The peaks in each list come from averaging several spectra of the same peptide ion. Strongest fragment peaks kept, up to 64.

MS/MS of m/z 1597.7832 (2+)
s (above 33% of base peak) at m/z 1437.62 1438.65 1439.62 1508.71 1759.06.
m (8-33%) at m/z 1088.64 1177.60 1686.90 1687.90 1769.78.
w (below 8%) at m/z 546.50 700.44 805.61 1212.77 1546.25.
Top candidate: [iTRAQ8plex]-VAATASDPAPLQFLAPYSGC[Carbamidomethyl]AMGEYFR (60%)
Assigned peaks:
m/z 546.50: b(3)+
m/z 700.44: b(5)-H2O+
m/z 805.61: b(6)+
m/z 1088.64: b(9)+
m/z 1177.60: y(10)+
m/z 1437.62: y(12)+
m/z 1438.65: y(12)+ 13C
m/z 1508.71: y(13)+
m/z 1686.90: b(14)+
m/z 1687.90: b(14)+ 13C

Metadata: In terms of species, the sample is from Arabidopsis thaliana. Tandem mass spectra were obtained by CID. Expect fragment mass errors of up to 0.5 m/z.